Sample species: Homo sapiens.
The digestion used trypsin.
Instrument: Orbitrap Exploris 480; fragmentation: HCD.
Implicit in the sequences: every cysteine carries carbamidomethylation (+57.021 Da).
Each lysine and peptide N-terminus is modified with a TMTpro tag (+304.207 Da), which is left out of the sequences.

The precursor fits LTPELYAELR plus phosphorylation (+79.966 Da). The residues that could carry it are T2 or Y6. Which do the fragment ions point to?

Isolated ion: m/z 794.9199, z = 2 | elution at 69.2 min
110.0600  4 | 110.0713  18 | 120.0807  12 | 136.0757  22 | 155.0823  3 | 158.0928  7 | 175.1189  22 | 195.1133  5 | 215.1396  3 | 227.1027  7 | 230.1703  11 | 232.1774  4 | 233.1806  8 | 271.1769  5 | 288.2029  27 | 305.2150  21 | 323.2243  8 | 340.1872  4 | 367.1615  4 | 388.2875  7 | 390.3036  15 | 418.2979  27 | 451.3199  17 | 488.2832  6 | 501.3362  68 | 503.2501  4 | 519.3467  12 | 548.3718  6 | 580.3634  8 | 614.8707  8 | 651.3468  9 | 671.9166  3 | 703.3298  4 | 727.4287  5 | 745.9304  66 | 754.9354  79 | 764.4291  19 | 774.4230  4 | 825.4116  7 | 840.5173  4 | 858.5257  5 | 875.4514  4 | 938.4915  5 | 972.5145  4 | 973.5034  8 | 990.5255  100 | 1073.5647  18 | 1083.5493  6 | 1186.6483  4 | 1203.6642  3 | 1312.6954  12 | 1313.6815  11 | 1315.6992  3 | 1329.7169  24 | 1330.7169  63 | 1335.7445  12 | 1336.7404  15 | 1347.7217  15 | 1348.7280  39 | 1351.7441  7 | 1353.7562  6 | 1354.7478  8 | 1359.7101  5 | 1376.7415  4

T2 fits y5 at 651.3468, y6 at 764.4291 and y8 at 990.5255; the alternative, Y6, fails to. With the modification at T2, the peptide reads LT(ph)PELYAELR.

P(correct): 99%
Fragment matches:
  990.53 y8
  501.34 b2-H3PO4
  745.93 precursor-H3PO4++
  288.20 y2
  418.30 b1
  175.12 y1
  136.08 imm(Y)
  305.22 tag ion
  764.43 y6
  1073.56 y9-H3PO4
  390.30 a1
  651.35 y5
  973.50 y8-NH3
  825.41 b4
  158.09 y1-NH3
  227.10 internal PE
  1083.55 b6-H2O
  488.28 y4
  727.43 b4-H3PO4
  271.18 y2-NH3
  938.49 b5
  340.19 internal PEL
  840.52 b5-H3PO4
  503.25 internal PELY
  703.33 internal PELYAE
  972.51 y8-H2O
  1203.66 b8-H3PO4